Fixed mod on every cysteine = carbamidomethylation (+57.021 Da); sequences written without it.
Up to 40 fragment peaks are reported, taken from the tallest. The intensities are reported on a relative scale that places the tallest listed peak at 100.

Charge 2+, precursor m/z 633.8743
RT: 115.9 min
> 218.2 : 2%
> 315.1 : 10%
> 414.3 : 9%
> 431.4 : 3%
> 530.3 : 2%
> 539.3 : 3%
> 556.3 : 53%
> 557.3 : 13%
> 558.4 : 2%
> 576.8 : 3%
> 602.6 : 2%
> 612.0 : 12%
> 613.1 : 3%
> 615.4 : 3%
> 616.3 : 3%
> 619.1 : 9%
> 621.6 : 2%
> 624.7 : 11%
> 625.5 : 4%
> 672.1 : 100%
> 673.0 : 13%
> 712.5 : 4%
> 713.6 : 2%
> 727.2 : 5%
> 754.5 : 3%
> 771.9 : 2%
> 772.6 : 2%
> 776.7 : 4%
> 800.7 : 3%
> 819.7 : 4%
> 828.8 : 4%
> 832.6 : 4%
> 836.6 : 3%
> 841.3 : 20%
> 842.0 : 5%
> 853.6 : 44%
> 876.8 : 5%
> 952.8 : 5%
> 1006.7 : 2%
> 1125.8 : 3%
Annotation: 431.4 = y4+; 530.3 = y5+ +V; 853.6 = y8+ +PII; 952.8 = y9+ +V; 315.1 = b3+ +(+43.01)-AAE; 414.3 = b4+ +V; 1006.7 = b10+
Plausible peptides: {"(+43.01)-AAEVPIIVAVNK": "85%"}
Chemical formula: C57H99N15O17
Calculated monoisotopic mass: 1265.7343 Da
Precursor error: -0.2 ppm
Bonds covered: 5 of 11
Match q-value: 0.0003
From protein: Translation initiation factor IF-2 (infB, P17889)
Residues: 316-327
Observed mass: 1265.734 Da
Order not shown by the fragments: A1-E3, P5-I7, A9-V10, N11-K12

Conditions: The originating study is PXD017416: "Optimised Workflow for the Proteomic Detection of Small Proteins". The sample derives from Bacillus subtilis subsp. subtilis str. 168. Conditions of this sample: strain: 168 trp+; material: cells; extract: Lys-C digest; method: LTQ Orbitrap Elite, CID. The experiment used CID for fragmentation. Fragments were measured at unit resolution, so match them within 0.5 m/z.